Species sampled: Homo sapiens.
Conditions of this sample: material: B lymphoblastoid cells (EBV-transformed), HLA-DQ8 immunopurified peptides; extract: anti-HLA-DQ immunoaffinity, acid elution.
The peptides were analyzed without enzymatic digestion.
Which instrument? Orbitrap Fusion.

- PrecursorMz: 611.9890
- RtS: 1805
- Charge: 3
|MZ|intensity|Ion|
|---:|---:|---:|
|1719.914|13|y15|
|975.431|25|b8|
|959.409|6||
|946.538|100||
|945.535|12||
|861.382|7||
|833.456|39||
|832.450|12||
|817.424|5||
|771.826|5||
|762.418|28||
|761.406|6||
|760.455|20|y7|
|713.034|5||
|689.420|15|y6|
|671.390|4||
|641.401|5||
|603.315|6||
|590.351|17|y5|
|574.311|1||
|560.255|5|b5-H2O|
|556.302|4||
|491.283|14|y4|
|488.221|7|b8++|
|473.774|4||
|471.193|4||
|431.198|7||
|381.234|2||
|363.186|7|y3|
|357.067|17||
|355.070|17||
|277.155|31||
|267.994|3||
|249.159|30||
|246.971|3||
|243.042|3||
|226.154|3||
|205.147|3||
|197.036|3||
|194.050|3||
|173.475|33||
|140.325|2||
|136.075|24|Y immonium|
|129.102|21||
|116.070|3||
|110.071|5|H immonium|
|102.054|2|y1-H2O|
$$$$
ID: NPQTHYYAVAVVKKDT
Chance of being right: 90%
Mods: none; Elemental formula: C83H128N22O25; Error: +1.7 ppm; Explained intensity: 26%; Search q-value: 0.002; Protein match: Serotransferrin (TF, Q29443); Protein's organism: Bos taurus